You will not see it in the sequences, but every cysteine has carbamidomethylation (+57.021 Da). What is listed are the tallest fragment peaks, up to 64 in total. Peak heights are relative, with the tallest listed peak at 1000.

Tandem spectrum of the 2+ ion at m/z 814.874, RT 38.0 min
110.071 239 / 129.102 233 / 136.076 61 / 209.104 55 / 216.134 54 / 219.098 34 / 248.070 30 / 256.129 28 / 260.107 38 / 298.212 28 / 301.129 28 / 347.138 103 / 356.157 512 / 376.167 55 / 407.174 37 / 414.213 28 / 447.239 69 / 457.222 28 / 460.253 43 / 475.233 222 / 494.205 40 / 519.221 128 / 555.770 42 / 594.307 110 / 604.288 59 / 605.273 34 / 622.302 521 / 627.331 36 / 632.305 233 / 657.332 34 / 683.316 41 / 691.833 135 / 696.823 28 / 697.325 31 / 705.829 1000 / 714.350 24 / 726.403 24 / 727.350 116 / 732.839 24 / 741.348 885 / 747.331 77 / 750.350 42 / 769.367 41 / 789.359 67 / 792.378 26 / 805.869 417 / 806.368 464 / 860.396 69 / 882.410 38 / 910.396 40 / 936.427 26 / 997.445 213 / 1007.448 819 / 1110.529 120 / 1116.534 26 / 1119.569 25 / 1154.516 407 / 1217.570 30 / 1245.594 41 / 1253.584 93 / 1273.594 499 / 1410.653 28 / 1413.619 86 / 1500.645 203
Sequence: KSCVFPYDLYHAE
Confidence: 99%
Modifications: only the fixed ones | Chemical formula: C75H105N17O22S | Monoisotopic mass: 1627.7341 Da | Backbone bonds with an ion: 12 of 12 | Residues the ladder does not order: none
Peak assignments: immonium H (110.071) | immonium Y (136.076) | internal HA (209.104) | b_2 (216.134) | y_2 (219.098) | internal SC (248.070) | internal CV (260.107) | internal YH (301.129) | internal SCV (347.138) | y_3 (356.157) | b_3 (376.167) | internal CVF (407.174) | internal LYH (414.213) | a_4 (447.239) | b_4-H2O (457.222) | b_4 (475.233) | internal SCVF (494.205) | y_4 (519.221) | b_9 2+ (555.770) | a_5 (594.307) | b_5-H2O (604.288) | b_5-NH3 (605.273) | b_5 (622.302) | y_5 (632.305) | b_11-H2O 2+ (696.823) | b_11-H2O 2+ isotope (697.325) | b_11 2+ (705.829) | b_12-NH3 2+ (732.839) | b_12 2+ (741.348) | y_6 (747.331) | internal PYDLYH (789.359) | parent-H2O 2+ (805.869) | parent-NH3 2+ (806.368) | b_7 (882.410) | y_7 (910.396) | b_8 (997.445) | y_8 (1007.448) | b_9 (1110.529) | y_9 (1154.516) | a_10 (1245.594) | y_10 (1253.584) | b_10 (1273.594) | b_11 (1410.653) | y_11 (1413.619) | y_12 (1500.645)

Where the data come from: Recorded for this sample: run type: standard. Fragmentation: HCD. These are synthetic peptides, not a digest.